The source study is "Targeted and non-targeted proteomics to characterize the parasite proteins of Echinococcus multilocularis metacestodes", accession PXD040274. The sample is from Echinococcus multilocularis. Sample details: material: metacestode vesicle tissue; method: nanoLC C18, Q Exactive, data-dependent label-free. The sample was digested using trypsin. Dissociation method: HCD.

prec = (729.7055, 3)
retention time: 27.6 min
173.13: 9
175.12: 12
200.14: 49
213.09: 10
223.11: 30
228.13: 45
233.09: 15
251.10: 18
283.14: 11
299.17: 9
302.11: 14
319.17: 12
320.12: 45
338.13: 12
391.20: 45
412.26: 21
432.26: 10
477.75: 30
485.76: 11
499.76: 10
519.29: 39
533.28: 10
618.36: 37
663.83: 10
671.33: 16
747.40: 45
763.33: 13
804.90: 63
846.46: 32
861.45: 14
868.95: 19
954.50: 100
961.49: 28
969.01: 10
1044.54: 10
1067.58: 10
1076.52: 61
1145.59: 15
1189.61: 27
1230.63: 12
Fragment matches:
ion	m/z
y1	175.12
y3	319.17
y4	432.26
y5	519.29
y6	618.36
y7	747.40
y8	846.46
y9	961.49
y10	1076.52
y11	1189.61
y12++	663.83
y15++	804.90
y16++	868.95
y18++	969.01
b2	251.10
b3	338.13
b8	861.45
b9++	499.76
b12++	671.33
b2-H2O	233.09
b3-H2O	320.12
a2	223.11
internal PGQ	283.14
internal PGQHL	533.28
Peptide: YSSLKPGQHLDDVEVSISGR - 99%
Chemical formula: C94H151N27O33
Calculated monoisotopic mass: 2186.0968 Da
Share of listed intensity explained: 59%
Bond coverage: 15 of 19
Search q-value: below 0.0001
Taxon: Echinococcus multilocularis
Order not shown by the fragments: Y1-S2, P6-Q8, S18-G19